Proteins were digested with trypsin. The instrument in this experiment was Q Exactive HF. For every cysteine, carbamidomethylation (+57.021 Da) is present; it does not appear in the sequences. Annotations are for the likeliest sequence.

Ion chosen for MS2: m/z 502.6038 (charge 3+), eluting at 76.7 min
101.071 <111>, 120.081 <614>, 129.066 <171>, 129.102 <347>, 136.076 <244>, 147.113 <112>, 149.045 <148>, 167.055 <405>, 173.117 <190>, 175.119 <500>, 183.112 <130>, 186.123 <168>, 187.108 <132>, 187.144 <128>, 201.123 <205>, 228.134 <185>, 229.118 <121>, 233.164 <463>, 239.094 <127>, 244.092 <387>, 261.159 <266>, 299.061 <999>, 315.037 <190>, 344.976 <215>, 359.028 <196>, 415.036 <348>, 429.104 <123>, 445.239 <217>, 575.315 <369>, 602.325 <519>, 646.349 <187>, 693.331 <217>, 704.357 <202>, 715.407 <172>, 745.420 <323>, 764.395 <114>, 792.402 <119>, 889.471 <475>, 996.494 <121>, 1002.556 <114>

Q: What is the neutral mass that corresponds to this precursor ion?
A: 1504.790 Da; that is (m/z − 1.00728) times 3.

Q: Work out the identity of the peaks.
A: 120.081 = imm(F), 175.119 = y1, 889.471 = y8, 244.092 = b3, 575.315 = y5, 445.239 = y8++, 704.357 = y6, 129.066 = b2, 1002.556 = y9, 101.071 = a2

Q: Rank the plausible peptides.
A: AGDLFIGKEEASLR (firm)